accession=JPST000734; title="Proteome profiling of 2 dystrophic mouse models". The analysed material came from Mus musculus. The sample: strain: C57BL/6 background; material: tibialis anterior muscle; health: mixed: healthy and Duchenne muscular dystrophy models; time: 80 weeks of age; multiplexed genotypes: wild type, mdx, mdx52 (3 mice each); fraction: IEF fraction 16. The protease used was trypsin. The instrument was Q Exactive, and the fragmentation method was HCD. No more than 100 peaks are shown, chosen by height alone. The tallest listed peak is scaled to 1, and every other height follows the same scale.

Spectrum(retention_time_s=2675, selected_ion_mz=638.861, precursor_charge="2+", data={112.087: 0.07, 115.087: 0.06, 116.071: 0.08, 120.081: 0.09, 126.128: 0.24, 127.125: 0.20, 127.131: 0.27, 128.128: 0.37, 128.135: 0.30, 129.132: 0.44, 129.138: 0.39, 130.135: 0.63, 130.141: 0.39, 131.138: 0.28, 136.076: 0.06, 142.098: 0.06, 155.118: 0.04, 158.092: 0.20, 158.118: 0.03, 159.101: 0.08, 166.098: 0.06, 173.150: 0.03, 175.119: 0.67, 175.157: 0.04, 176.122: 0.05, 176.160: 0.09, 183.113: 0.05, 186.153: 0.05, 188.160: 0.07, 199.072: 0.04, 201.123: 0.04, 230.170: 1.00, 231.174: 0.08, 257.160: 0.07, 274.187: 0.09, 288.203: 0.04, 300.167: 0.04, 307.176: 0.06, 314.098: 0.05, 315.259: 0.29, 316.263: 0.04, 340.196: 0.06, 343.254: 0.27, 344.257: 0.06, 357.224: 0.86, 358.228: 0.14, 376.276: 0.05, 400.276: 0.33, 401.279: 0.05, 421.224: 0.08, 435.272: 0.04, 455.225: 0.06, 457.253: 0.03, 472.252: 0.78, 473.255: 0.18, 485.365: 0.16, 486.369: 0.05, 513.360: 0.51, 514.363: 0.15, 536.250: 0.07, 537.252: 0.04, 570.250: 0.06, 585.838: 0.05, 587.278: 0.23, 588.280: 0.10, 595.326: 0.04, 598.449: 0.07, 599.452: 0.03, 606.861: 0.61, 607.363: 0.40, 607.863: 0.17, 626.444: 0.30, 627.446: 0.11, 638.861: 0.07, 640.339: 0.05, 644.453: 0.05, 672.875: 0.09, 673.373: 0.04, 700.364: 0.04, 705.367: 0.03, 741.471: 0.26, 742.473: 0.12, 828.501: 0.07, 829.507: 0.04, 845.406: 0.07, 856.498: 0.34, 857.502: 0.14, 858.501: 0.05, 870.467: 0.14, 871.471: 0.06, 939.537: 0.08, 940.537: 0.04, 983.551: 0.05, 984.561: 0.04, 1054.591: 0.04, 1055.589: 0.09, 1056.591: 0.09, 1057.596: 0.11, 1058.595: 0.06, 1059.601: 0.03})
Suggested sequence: [TMT6plex]-IGLIN[Deamidated]DM[Oxidation]VR
How sure: 99%
Matched intensity: 85% | Cleavages seen: 8 of 8 | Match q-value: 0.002 | From protein: Eukaryotic translation initiation factor 3 subunit A (Eif3a, P23116) | Residues: 368-376 | Protein's organism: Mus musculus | Observed mass: 1275.707 Da | Residues the ladder does not order: none
Assignments:
immonium R-NH3	112.087
tag reporter	126.128
tag reporter	127.125
tag reporter	127.131
tag reporter	128.128
tag reporter	128.135
tag reporter	129.132
tag reporter	129.138
tag reporter	130.135
tag reporter	130.141
tag reporter	131.138
y1-NH3	158.092
y1	175.119
y1 M+1	176.122
cleaved tag	230.170
cleaved tag M+1	231.174
y2-NH3	257.160
y2	274.187
a1	315.259
a1 M+1	316.263
b1	343.254
b1 M+1	344.257
y3-CH4SO	357.224
y3-CH4SO M+1	358.228
b2	400.276
b2 M+1	401.279
y3	421.224
y4-CH4SO	472.252
y4-CH4SO M+1	473.255
a3	485.365
a3 M+1	486.369
b3	513.360
b3 M+1	514.363
y4	536.250
y4 M+1	537.252
y5-CH4SO	587.278
y5-CH4SO M+1	588.280
a4	598.449
a4 M+1	599.452
p-CH4SO²⁺	606.861
p-CH4SO²⁺ M+1	607.363
p-CH4SO²⁺ M+2	607.863
b4	626.444
b4 M+1	627.446
p²⁺	638.861
y6-CH4SO	700.364
b5	741.471
b5 M+1	742.473
a6	828.501
a6 M+1	829.507
b6	856.498
b6 M+1	857.502
b6 M+2	858.501
y8-CH4SO	870.467
y8-CH4SO M+1	871.471
b7-CH4SO	939.537
b7-CH4SO M+1	940.537